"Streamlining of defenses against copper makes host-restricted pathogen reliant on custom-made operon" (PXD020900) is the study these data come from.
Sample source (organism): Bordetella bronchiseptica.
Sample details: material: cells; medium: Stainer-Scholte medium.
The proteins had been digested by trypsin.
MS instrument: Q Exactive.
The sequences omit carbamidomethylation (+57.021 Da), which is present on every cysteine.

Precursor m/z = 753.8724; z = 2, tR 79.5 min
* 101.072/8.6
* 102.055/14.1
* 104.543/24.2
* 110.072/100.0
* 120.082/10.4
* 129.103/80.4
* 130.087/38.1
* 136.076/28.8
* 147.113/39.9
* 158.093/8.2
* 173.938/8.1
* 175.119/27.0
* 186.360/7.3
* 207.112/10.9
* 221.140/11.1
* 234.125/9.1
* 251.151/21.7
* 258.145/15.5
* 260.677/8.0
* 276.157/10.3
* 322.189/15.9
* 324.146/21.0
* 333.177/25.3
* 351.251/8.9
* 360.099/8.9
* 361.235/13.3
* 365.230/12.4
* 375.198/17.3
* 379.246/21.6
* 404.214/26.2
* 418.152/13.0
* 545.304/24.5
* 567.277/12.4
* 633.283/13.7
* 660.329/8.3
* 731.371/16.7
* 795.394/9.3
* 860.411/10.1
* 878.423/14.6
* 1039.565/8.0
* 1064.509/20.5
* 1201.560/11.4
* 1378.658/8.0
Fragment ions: 102.055: Imm-E; 110.072: Imm-H; 129.103: y1-H2O; 130.087: y1-NH3; 136.076: Imm-Y; 147.113: y1; 251.151: int(IH); 258.145: y2-H2O; 276.157: y2; 324.146: int(HW); 333.177: y3; 351.251: a3; 361.235: b3-H2O; 379.246: b3; 404.214: y4; 567.277: y5; 633.283: y10^2; 795.394: y7; 878.423: y8-CH4SO; 1064.509: y9-CH4SO; 1201.560: y10-CH4SO; 1378.658: y11
Putative peptide: KIHWM(+15.99)EVYAGEK, very strong
Elemental formula: C69H103N17O19S; Calculated mass: 1505.7337 Da; Precursor mass error: -2.3 ppm; Bonds covered: 9 of 11; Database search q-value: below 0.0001; From protein: Isocitrate dehydrogenase [NADP] (icd, A0ABR4RLH2); Position in protein: 64-75; Species: Bordetella bronchiseptica; Order not shown by the fragments: W4-M5, E6-V7